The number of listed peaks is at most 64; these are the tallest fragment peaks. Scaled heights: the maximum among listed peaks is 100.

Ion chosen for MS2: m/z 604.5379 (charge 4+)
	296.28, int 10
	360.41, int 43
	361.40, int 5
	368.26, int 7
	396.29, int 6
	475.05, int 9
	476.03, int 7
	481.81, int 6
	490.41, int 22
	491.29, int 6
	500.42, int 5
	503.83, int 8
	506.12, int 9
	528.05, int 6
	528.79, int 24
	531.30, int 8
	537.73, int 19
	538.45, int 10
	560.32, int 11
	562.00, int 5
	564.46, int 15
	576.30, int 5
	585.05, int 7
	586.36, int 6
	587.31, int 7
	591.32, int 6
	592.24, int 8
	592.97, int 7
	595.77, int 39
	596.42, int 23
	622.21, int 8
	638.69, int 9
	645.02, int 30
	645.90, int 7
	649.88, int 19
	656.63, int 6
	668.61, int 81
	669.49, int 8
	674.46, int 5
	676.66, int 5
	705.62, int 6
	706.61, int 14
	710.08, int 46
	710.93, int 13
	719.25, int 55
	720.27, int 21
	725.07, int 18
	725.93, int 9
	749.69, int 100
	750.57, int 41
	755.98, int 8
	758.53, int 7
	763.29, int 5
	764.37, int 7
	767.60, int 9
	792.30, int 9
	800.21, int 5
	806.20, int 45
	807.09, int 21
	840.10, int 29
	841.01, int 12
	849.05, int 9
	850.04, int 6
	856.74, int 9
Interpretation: QNGLAQLVHDC[+57.0215]AEPYPFYHR
P(correct): 0.95
Other candidates: none found
Chemical formula: C108H155N31O31S
Precursor error: -0.0 ppm
Share of listed intensity explained: 35%
Bond coverage: 8 of 19
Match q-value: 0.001
Neutral mass: 2414.122 Da
Order not fixed by the main ion series: Q1-L4, Q6-L7, V8-E13, Y18-R20
Interpreted peaks:
	296.28, int 10 (unassigned)
	360.41, int 43 (y5++)
	361.40, int 5 (unassigned)
	368.26, int 7 (unassigned)
	396.29, int 6 (unassigned)
	475.05, int 9 (y3)
	476.03, int 7 (unassigned)
	481.81, int 6 (unassigned)
	490.41, int 22 (y7++)
	491.29, int 6 (unassigned)
	500.42, int 5 (unassigned)
	503.83, int 8 (unassigned)
	506.12, int 9 (unassigned)
	528.05, int 6 (unassigned)
	528.79, int 24 (unassigned)
	531.30, int 8 (unassigned)
	537.73, int 19 (unassigned)
	538.45, int 10 (unassigned)
	560.32, int 11 (unassigned)
	562.00, int 5 (unassigned)
	564.46, int 15 (y13+++)
	576.30, int 5 (unassigned)
	585.05, int 7 (unassigned)
	586.36, int 6 (unassigned)
	587.31, int 7 (unassigned)
	591.32, int 6 (unassigned)
	592.24, int 8 (unassigned)
	592.97, int 7 (unassigned)
	595.77, int 39 (unassigned)
	596.42, int 23 (unassigned)
	622.21, int 8 (y4)
	638.69, int 9 (unassigned)
	645.02, int 30 (y15+++)
	645.90, int 7 (unassigned)
	649.88, int 19 (unassigned)
	656.63, int 6 (unassigned)
	668.61, int 81 (y16+++)
	669.49, int 8 (unassigned)
	674.46, int 5 (unassigned)
	676.66, int 5 (unassigned)
	705.62, int 6 (unassigned)
	706.61, int 14 (unassigned)
	710.08, int 46 (b13-H2O++)
	710.93, int 13 (unassigned)
	719.25, int 55 (y5 or b13++)
	720.27, int 21 (unassigned)
	725.07, int 18 (unassigned)
	725.93, int 9 (unassigned)
	749.69, int 100 (unassigned)
	750.57, int 41 (unassigned)
	755.98, int 8 (unassigned)
	758.53, int 7 (unassigned)
	763.29, int 5 (unassigned)
	764.37, int 7 (unassigned)
	767.60, int 9 (b14++)
	792.30, int 9 (unassigned)
	800.21, int 5 (unassigned)
	806.20, int 45 (unassigned)
	807.09, int 21 (unassigned)
	840.10, int 29 (b15-H2O++)
	841.01, int 12 (unassigned)
	849.05, int 9 (b15++)
	850.04, int 6 (unassigned)
	856.74, int 9 (unassigned)

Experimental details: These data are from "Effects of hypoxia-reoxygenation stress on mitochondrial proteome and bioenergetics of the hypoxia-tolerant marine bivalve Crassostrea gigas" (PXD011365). Derived from Magallana gigas. Peptides were produced with trypsin as the protease. Fragment masses are of low resolution, good to about 0.5 m/z.